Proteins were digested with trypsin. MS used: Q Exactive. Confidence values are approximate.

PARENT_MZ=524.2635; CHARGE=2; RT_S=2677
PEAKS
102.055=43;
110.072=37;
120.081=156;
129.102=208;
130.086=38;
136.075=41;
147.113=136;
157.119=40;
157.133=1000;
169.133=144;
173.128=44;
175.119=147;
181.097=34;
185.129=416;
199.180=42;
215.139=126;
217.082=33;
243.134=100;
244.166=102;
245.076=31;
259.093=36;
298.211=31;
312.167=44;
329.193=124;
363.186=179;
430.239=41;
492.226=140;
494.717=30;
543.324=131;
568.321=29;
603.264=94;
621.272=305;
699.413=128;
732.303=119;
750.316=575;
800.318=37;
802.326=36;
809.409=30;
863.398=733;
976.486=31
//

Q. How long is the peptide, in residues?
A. Peptide length = 9 residues.

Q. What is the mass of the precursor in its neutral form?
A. 1046.512 Da [(m/z − 1.00728) × 2].

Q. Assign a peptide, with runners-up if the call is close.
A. ALLEEESEK
Estimated confidence: 0.99

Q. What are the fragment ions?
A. 147.113 [y1], 363.186 [y3], 492.226 [y4], 621.272 [y5], 750.316 [y6], 863.398 [y7], 976.486 [y8], 185.129 [b2], 298.211 [b3], 129.102 [y1-H2O], 130.086 [y1-NH3], 603.264 [y5-H2O], 732.303 [y6-H2O], 157.133 [a2], 215.139 [internal LE-CO], 217.082 [internal ES], 243.134 [internal LE], 259.093 [internal EE], 102.055 [imm E]